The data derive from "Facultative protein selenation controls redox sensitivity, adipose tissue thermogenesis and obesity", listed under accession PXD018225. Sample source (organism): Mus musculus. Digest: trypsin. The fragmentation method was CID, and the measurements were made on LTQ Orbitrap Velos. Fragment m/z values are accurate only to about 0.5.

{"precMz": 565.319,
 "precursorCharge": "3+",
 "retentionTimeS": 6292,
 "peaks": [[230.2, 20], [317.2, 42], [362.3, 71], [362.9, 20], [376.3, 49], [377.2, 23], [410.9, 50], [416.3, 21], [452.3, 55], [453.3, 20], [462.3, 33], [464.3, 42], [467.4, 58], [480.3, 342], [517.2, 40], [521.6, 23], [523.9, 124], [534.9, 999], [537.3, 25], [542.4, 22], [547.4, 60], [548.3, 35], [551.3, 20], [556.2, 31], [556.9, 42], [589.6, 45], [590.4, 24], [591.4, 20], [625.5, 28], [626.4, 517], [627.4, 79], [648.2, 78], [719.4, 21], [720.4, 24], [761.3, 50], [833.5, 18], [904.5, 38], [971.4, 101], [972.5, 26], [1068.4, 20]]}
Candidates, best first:
1) [+229.1629]-SVPLPPLIMNC[+125.0477]R: 0.99
Monoisotopic mass: 1692.9258 Da | Backbone bonds with an ion: 8 of 11 | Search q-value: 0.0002 | Source protein: Microfibrillar-associated protein 3-like (Mfap3l, Q9D3X9) | Position in protein: 240-251 | Species: Mus musculus | Order taken from the database: P3-L4, N10-R12
Fragment assignments: 517.2 = y3, 648.2 = y4, 761.3 = y5, 971.4 = y7, 1068.4 = y8, 534.9 = y8^2+, 317.2 = b1, 416.3 = b2, 626.4 = b4, 410.9 = b6^2+, 467.4 = b7^2+, 523.9 = b8^2+, 627.4 = b4 isotope, 972.5 = y7 isotope